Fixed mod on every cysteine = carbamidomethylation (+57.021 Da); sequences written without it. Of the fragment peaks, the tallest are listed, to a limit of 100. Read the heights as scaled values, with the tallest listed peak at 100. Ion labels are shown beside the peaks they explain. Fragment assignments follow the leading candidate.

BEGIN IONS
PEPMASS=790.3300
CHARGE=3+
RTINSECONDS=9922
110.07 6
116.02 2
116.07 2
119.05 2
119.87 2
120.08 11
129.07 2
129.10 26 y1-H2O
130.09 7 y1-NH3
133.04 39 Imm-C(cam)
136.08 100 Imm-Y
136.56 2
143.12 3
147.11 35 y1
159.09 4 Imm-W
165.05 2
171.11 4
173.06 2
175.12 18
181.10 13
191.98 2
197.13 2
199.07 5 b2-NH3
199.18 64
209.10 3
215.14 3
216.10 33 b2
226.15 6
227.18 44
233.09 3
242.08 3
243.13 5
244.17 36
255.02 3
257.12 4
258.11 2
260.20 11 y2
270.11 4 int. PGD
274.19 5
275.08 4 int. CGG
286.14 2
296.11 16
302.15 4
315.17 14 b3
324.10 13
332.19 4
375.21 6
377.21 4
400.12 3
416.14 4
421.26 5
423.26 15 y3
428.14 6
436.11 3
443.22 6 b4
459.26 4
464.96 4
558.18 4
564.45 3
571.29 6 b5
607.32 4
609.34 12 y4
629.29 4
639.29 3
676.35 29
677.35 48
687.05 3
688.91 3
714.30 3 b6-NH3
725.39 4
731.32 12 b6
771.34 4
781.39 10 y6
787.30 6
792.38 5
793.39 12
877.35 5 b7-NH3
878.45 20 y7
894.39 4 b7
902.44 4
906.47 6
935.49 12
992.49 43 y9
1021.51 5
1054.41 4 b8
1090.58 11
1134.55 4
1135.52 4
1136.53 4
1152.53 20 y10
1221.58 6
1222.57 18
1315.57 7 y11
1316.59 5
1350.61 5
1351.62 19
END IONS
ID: TNVQQCYCYCGGPGDWYLK - 99%
Chemical formula: C103H145N27O32S3 | Calculated mass: 2367.9711 Da | Explained intensity: 44% | Order taken from the database: T1-N2, G14-D15

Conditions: Sample organism: Homo sapiens. Experimental condition: strain: HEK293T; material: cells; method: Q Exactive, data-dependent MS/MS. Proteins were proteolysed with trypsin. Frag. method: HCD.